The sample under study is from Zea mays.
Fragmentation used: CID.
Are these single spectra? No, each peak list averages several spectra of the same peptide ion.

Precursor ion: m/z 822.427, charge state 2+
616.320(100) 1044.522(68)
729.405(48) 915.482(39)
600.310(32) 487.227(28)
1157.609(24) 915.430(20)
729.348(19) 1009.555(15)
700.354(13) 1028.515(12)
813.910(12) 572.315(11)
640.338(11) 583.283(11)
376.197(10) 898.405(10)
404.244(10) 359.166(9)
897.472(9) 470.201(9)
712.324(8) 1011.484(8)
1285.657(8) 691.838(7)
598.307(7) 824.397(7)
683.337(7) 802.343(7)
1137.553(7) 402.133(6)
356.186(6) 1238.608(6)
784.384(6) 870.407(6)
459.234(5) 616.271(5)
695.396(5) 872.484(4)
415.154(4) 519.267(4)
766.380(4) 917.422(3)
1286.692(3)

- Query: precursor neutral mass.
  By the relation M = (m/z − 1.00728) × 2, M is 1642.839 Da.

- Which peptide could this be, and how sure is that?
  LMNQIEWLPDSIGK
Posterior probability: 99%
Alternatives: n/a

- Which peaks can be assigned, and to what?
  356.186 NQI internal | 359.166 b3 | 404.244 y4 | 459.234 a4 | 470.201 b4-NH3 | 487.227 b4 | 519.267 y5 | 572.315 a5 | 583.283 b5-NH3 | 598.307 y6-H2O | 600.310 b5 | 616.320 y6 | 691.838 y12-NH3²⁺ | 700.354 y12²⁺ | 712.324 b6-NH3 | 729.348 b6 | 729.405 y7 | 813.910 prec-NH3²⁺ | 897.472 y8-H2O | 898.405 b7-NH3 | 915.430 b7 | 915.482 y8 | 1011.484 b8-NH3 | 1028.515 b8 | 1044.522 y9 | 1157.609 y10 | 1285.657 y11

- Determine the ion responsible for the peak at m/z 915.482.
  m/z 915.482 is due to y8, that is, the last 8 residues (WLPDSIGK), charge 1+.

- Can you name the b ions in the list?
  b3, b4, b5, b6, b7 and b8.

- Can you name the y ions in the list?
  y4, y5, y6, y7, y8, y9, y10, y11 and y12.

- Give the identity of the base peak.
  m/z 616.320 is due to y6, that is, the last 6 residues (PDSIGK), charge 1+.